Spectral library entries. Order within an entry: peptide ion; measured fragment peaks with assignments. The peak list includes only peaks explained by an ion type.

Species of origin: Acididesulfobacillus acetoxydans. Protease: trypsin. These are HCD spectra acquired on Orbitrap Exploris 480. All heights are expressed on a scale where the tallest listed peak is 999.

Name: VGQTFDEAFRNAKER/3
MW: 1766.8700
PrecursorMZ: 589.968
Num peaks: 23
101.072 189 Q immonium
120.082 71 F immonium
129.103 160 a2
157.098 71 b2
175.120 141 y1
186.089 33 int(GQ)
258.147 33 int(KE)
285.157 45 b3
496.280 105 y8 2+
560.799 220 y9 2+
600.315 39 y5-NH3
618.312 233 y10 2+
683.339 33 y11-NH3 2+
691.847 399 y11 2+
733.368 37 y12-H2O 2+
733.860 87 y12-NH3 2+
742.372 815 y12 2+
797.396 35 b14 2+
797.893 132 y13-NH3 2+
806.401 175 y13 2+
825.911 96 y14-H2O 2+
826.401 260 y14-NH3 2+
834.912 999 y14 2+
Confidence: 99%

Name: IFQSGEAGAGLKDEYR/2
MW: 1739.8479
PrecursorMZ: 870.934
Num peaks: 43
101.071 475 Q immonium
120.082 352 F immonium
175.120 246 y1
216.099 129 int(QS)
233.166 598 a2
261.162 365 b2
276.137 285 int(FQ)
338.186 471 y2
363.170 125 int(FQS)
389.220 345 b3
467.229 462 y3
476.257 115 b4
504.758 71 y9 2+
540.281 146 y10 2+
582.256 272 y4
633.312 127 y12 2+
634.327 97 a6
662.319 84 b6
676.829 394 y13 2+
710.348 255 y5
731.855 295 y14-H2O 2+
732.347 903 y14-NH3 2+
740.861 618 y14 2+
741.361 771 y14 2+ iso1
805.384 116 y15-H2O 2+
814.392 605 y15 2+
814.897 966 y15 2+ iso1
823.438 127 y6
861.939 98 parent-H2O 2+
862.424 427 parent-NH3 2+
880.453 507 y7
951.494 302 y8
1008.514 999 y9
1079.555 851 y10
1208.601 214 y11
1265.619 607 y12
1274.651 106 b13
1334.645 104 y13-H2O
1352.653 981 y13
1403.683 90 b14
1404.689 135 b14 iso1
1463.706 157 y14-NH3
1480.711 226 y14
Confidence: 99%

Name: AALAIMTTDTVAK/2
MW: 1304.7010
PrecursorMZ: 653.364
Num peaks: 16
115.087 166 a2
129.103 765 y1-H2O
130.087 173 y1-NH3
143.082 223 b2
147.114 349 y1
200.141 151 y2-H2O
218.154 347 y2
256.167 941 b3
299.209 167 y3-H2O
327.204 735 b4
418.268 131 y4
634.342 226 y6
735.392 463 y7
866.435 999 y8
979.522 574 y9
1050.556 408 y10
Confidence: 99%

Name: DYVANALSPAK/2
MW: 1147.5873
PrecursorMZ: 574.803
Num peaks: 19
101.108 33 K immonium
129.103 999 y1-H2O
130.087 52 y1-NH3
136.076 96 Y immonium
147.113 101 y1
218.151 58 y2
251.104 723 a2
279.099 514 b2
297.195 22 y3-H2O
315.204 301 y3
378.168 123 b3
402.236 211 y4
515.321 92 y5
586.360 88 y6
683.377 23 y7-NH3
700.402 253 y7
754.407 27 y8-NH3
771.441 567 y8
870.510 238 y9
Confidence: 99%